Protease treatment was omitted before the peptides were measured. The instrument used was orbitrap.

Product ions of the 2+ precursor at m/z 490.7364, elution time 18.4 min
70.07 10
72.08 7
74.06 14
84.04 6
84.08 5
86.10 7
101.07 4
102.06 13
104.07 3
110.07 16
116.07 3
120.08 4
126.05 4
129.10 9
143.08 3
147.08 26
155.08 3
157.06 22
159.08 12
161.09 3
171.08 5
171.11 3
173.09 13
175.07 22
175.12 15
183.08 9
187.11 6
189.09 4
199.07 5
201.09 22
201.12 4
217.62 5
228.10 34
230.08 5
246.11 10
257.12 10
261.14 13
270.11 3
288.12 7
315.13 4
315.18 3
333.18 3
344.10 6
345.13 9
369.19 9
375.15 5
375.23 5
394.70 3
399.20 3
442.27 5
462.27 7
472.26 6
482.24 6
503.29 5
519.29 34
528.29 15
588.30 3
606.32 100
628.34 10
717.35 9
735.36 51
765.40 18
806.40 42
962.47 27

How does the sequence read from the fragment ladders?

Converting the precursor at m/z 490.7364 (2+) to neutral mass gives 979.458 Da.

Beginning at water plus a proton (19.018), read the y ions from the C-terminus:
y1 175.12: +156.10 = R
y3 375.23: +200.11 = possibly L/I + S, or T + V (order not shown)
y4 462.27: +87.04 = S
y5 519.29: +57.02 = G
y6 606.32: +87.03 = S
y7 735.36: +129.04 = E
y8 806.40: +71.04 = A
End of the y ladder to MH+: 174.07 = possibly A + C, or S + S (order not shown)

b series, read from the N-terminus, starting from a proton (1.007):
b2 175.07: +174.06 = possibly A + C, or S + S (order not shown)
b3 246.11: +71.04 = A
b4 375.15: +129.04 = E

Reading, N- to C-terminus: [174.06]AESGS[200.11]R (unresolved stretches are given as masses).

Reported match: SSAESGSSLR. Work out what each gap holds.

SS accounts for the 174.06 gap (calc. 174.064).
SL accounts for the 200.11 gap (calc. 200.116).
Total: 979.457 Da calculated, 979.458 Da from the precursor.

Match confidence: near certain
Fragment matches: {"175.12": "y1 +R", "375.23": "y3 +SL", "462.27": "y4 +S", "519.29": "y5 +G", "606.32": "y6 +S", "735.36": "y7 +E", "806.40": "y8 +A", "175.07": "b2 +SS", "246.11": "b3 +A", "375.15": "b4 +E", "717.35": "y7-H2O", "394.70": "y8-H2O^2", "157.06": "b2-H2O", "228.10": "b3-H2O", "147.08": "a2", "159.08": "int. SA", "173.09": "int. AE-CO", "183.08": "int. AE-H2O", "201.09": "int. AE", "201.12": "int. SL", "270.11": "int. SAE-H2O", "288.12": "int. SAE", "84.04": "Imm-E-H2O", "86.10": "Imm-L/I", "102.06": "Imm-E"}